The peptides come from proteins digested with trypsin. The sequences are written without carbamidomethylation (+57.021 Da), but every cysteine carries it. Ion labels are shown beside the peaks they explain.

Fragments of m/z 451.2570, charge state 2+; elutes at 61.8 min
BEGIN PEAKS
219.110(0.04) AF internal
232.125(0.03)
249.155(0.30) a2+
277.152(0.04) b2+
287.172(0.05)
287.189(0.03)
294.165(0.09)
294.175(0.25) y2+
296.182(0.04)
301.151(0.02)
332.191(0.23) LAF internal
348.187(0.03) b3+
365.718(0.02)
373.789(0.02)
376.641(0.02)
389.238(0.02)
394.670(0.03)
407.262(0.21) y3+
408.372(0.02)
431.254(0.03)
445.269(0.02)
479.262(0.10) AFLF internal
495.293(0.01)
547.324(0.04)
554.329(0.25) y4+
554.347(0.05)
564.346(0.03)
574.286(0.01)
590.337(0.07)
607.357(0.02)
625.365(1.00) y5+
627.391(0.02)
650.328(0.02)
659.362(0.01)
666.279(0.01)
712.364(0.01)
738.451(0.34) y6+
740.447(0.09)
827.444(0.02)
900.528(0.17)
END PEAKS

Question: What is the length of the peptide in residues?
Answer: It contains 7 residues.

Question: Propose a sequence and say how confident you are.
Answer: YLAFLFK, 99%

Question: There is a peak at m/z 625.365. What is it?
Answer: The peak at m/z 625.365 belongs to y5+, i.e. the last 5 residues (AFLFK), charge 1+.

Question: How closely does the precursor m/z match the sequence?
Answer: Calculated m/z: 451.2627; error: -12.7 ppm.

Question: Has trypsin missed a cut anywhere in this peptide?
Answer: No.